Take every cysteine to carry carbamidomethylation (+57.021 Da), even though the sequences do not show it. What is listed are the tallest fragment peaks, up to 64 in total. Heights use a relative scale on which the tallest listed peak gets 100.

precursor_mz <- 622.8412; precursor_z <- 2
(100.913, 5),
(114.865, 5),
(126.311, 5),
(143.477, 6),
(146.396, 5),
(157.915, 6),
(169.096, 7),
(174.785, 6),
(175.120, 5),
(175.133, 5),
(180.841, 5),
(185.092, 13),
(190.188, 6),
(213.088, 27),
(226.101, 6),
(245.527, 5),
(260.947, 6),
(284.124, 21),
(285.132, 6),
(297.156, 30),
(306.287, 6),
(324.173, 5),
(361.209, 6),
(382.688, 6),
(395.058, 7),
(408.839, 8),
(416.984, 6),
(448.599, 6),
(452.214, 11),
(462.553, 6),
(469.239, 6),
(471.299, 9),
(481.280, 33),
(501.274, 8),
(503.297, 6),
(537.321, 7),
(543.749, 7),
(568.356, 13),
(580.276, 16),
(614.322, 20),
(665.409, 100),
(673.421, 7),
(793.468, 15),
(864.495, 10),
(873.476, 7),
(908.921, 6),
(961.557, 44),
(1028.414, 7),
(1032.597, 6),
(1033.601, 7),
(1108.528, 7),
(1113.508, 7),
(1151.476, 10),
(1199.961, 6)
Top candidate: DPAPAQPPPARK
Certainty: secure, 99%
Other contenders: none in contention
Mods: none
Error: +0.4 ppm
Protein's organism: Homo sapiens
Neutral mass: 1243.668 Da
Stretches of unproven order: D1-P2, P9-K12
Fragment assignments: 169.096 internal-PA | 185.092 a2 | 213.088 b2 | 284.124 b3 | 297.156 internal-PAQ | 452.214 b5 | 471.299 y4 | 481.280 y9++ | 568.356 y5 | 580.276 b6 | 614.322 precursor-NH3++ | 665.409 y6 | 793.468 y7 | 864.495 y8 | 961.557 y9 | 1032.597 y10 | 1033.601 y10 isotope

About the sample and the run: Sample: Homo sapiens. Proteolytic enzyme: trypsin. The experiment used HCD for fragmentation.